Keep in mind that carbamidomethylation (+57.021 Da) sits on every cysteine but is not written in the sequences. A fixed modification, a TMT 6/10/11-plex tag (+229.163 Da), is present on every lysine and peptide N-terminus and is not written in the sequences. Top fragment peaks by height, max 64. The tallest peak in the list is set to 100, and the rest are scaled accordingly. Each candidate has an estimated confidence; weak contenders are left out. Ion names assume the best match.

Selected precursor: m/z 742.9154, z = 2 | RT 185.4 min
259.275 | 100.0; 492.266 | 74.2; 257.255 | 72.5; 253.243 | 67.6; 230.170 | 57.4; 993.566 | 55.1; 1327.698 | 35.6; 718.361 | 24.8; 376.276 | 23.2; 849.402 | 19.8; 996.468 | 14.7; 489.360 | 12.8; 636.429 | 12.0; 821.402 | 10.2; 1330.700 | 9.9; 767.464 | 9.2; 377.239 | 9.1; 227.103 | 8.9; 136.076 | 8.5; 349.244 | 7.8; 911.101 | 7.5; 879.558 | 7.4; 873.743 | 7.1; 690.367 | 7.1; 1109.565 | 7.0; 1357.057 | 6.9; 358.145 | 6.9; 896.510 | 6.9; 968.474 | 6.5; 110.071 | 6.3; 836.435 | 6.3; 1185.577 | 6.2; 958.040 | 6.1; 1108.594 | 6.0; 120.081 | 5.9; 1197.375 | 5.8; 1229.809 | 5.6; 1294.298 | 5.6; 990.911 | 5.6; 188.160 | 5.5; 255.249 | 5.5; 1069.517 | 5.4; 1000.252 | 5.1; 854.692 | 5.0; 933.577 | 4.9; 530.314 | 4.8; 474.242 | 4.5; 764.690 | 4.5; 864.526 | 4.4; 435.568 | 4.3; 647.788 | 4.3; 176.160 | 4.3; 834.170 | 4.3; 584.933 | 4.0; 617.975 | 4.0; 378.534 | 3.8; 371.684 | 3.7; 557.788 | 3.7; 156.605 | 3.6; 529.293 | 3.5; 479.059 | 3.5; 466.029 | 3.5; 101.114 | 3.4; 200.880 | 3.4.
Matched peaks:
376.276: y_1 +K
489.360: y_2 +L
636.429: y_3 +F
767.464: y_4 +M
896.510: y_5 +E
993.566: y_6 +P
1108.594: y_7 +D
377.239: b_1 +F
492.266: b_2 +D
718.361: b_4 +PE
849.402: b_5 +M
996.468: b_6 +F
1109.565: b_7 +L
349.244: a_1
690.367: a_4
821.402: a_5
968.474: a_6
358.145: int(PEM)
120.081: imm. F
230.170: intact tag
Putative peptide: FDPEMFLK
Estimated confidence: 99%
Runners-up: none found
Elemental formula: C65[13C]8H111N11[15N]2O17S
Theoretical neutral mass: 1483.8151 Da
Mass error: +0.8 ppm
Bonds covered: 7 of 7
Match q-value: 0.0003
Protein match: Luciferin 4-monooxygenase (MGAL_10B089399, A0A8B6FHM2)
Protein's organism: Mytilus galloprovincialis
Precursor neutral mass: 1483.816 Da
Stretches of unproven order: none

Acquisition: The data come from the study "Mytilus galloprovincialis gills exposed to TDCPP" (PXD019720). Sample source (organism): Mytilus galloprovincialis. Conditions of this sample: run type: fraction series; material: gills; mixed conditions: control, solvent control (acetone) and TDCPP 10 µg/L at 7 and 28 days; extract: high pH reversed-phase peptide fraction; fraction: fraction 6. Proteins were subjected to digestion with trypsin. Run on LTQ Orbitrap Elite.